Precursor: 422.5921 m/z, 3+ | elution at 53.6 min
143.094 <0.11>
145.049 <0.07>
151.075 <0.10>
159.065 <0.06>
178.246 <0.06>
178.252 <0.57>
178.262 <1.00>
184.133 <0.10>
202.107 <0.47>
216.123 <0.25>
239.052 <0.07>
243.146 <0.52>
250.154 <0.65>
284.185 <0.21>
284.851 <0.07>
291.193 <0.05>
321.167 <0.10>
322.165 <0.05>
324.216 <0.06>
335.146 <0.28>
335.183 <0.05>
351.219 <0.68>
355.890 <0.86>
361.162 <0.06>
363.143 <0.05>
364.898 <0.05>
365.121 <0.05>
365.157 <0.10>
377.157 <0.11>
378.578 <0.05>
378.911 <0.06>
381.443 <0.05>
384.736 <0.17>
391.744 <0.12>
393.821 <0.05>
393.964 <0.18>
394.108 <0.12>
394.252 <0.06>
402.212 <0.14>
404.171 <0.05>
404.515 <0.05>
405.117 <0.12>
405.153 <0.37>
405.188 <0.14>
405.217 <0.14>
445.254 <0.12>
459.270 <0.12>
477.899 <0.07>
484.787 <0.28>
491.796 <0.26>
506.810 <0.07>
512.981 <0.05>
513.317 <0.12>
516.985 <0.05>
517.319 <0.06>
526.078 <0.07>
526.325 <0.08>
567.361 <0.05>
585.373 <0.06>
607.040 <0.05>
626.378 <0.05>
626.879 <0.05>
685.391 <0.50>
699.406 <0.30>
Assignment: none found
Neutral mass: 1264.754 Da

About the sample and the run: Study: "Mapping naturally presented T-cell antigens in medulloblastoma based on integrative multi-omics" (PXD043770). Organism(s): Homo sapiens. The sample: material: brain tumor tissue; clinical group: medulloblastoma; extract: HLA class I immunoprecipitation (W6/32). No digest: the peptides were measured without adding a protease. These are CID spectra acquired on Orbitrap Fusion Lumos.